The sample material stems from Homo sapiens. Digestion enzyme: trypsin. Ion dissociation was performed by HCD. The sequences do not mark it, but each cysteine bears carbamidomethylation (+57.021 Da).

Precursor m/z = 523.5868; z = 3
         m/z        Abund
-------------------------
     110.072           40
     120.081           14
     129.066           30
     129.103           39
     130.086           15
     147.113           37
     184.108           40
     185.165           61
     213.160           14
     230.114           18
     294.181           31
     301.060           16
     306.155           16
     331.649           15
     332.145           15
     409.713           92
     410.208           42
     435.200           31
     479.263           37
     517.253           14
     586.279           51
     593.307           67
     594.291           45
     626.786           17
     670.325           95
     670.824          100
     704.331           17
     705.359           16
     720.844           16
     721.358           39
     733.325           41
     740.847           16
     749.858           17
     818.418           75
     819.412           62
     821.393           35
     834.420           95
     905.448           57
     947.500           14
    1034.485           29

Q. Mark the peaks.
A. 147.113: y1, 294.181: y2, 479.263: y4, 593.307: y5, 721.358: y6, 818.418: y7, 409.713: y7 2+, 905.448: y8, 1034.485: y9, 586.279: y10 2+, 670.325: y12 2+, 720.844: y13 2+, 129.066: b2, 230.114: b3, 129.103: y1-H2O, 130.086: y1-NH3, 704.331: y6-NH3, 740.847: y14-NH3 2+, 517.253: b6-H2O, 733.325: b8-H2O, 306.155: internal-PAH, 435.200: internal-PAHE, 110.072: H immonium, 120.081: F immonium, 670.824: y12 2+ M+1

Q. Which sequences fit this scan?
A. AGTPAHESPQNNAFK - 99%

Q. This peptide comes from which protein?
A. Protein FAM13C (FAM13C, Q8NE31), residues 124 to 138.

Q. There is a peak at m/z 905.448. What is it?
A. m/z 905.448: y8, the last 8 residues (SPQNNAFK), charge 1+.